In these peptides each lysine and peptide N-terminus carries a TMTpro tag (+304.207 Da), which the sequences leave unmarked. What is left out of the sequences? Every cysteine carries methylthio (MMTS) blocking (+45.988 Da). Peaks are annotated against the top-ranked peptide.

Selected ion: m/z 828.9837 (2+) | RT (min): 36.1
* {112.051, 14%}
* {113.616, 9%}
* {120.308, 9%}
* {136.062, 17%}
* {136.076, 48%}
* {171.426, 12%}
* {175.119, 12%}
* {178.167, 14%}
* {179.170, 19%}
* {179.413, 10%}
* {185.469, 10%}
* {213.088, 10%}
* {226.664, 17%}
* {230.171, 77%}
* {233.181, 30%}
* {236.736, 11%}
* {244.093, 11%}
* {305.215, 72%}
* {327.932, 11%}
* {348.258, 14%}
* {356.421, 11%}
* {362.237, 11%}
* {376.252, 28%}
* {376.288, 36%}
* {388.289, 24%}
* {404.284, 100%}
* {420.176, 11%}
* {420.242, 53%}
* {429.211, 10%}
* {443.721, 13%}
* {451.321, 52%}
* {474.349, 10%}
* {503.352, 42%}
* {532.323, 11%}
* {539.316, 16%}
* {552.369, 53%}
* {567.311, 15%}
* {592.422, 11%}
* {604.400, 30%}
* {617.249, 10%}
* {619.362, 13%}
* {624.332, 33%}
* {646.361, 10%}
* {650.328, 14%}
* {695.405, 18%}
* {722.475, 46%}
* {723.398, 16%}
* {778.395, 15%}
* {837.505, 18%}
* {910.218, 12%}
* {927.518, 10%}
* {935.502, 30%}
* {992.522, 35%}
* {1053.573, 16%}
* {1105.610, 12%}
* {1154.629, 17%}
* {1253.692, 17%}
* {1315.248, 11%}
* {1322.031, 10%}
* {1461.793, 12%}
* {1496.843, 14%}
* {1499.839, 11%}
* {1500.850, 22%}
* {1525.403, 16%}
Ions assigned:
451.321	y1
552.369	y2
722.475	y4
837.505	y5
1053.573	y7
1154.629	y8
1253.692	y9
404.284	b1
503.352	b2
604.400	b3
935.502	b6
992.522	b7
1105.610	b8
376.288	a1
305.215	cleaved tag
Putative IDs:
- VVTSEDGITK, 99%
Chemical formula: C60[13C]14H127N13[15N]4O24
Intensity explained: 41%
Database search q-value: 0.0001
Protein: Enoyl-CoA delta isomerase 2 (ECI2, O75521)
Residues: 143-152
Organism: Homo sapiens
Measured neutral mass: 1655.953 Da
Cleavage: one end was not made by the enzyme

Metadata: Material from Homo sapiens was analysed. The sample: strain: LNCaP; material: nuclear lysate. For digestion, trypsin was used. MS instrument: Orbitrap Exploris 480 | fragmentation: HCD.